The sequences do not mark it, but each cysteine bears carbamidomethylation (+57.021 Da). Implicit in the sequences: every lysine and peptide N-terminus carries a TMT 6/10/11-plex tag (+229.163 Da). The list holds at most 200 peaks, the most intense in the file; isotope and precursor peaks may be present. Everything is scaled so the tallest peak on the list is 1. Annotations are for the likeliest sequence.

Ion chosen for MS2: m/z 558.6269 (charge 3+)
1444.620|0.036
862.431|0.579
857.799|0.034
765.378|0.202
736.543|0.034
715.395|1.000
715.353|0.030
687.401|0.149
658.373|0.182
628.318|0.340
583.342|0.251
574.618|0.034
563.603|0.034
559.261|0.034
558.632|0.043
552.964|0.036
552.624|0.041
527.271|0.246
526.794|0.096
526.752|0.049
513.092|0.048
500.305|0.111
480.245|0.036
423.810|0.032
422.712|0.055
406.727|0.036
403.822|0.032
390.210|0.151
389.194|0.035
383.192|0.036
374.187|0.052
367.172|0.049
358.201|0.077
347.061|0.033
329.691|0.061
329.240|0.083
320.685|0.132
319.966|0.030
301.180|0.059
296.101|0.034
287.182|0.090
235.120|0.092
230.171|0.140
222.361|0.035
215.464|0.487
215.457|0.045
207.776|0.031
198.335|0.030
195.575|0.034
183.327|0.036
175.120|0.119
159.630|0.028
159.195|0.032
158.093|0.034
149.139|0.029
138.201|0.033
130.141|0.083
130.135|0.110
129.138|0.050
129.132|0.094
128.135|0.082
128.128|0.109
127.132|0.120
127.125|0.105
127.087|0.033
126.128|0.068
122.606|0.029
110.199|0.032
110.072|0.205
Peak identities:
- y1, 175.120
- y4, 390.210
- y5, 527.271
- y6, 628.318
- y7, 765.378
- y7++, 383.192
- y8, 862.431
- y9++, 480.245
- b1, 329.240
- b3, 500.305
- b5, 658.373
- b6, 715.395
- y1-NH3, 158.093
- y7-H2O++, 374.187
- y8-H2O++, 422.712
- b4-H2O, 583.342
- a6, 687.401
- prec-H2O+++, 552.624
- prec+++, 558.632
- int. PH, 235.120
- int. THGA, 367.172
- int. GPPH, 389.194
- immonium H, 110.072
- tag ion, 230.171
- reporter ion, 126.128
- reporter ion, 127.125
- reporter ion, 127.132
- reporter ion, 128.128
- reporter ion, 128.135
- reporter ion, 129.132
- reporter ion, 129.138
- reporter ion, 130.135
- reporter ion, 130.141
- prec-H2O+++ isotope, 552.964
Shortlist:
1. VGNTGGPPHTHGASR [99%]
Modified residues: only the fixed ones; Formula: C67[13C]4H113N24[15N]O22; Monoisotopic mass: 1672.8597 Da; Precursor error: -0.5 ppm; Backbone bonds with an ion: 10 of 14; Protein: Chromobox protein homolog 2 (CBX2, Q14781); Species: Homo sapiens; Neutral mass: 1672.859 Da

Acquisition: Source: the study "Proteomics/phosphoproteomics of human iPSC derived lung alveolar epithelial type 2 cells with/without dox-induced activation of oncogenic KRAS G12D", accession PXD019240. Species: Homo sapiens. Sample conditions: strain: iPSC line with NKX2-1 GFP and SFTPC tdTomato reporters; material: iPSC-derived alveolar epithelial type 2 cells; genotype: doxycycline-inducible KRAS G12D in AAVS1; extract: whole proteome; tmt mix: doxycycline vs vehicle. For digestion, trypsin was used. The peptides were measured on Q Exactive HF-X. Fragment m/z values are singly charged equivalents where a charge could be assigned, and as recorded otherwise.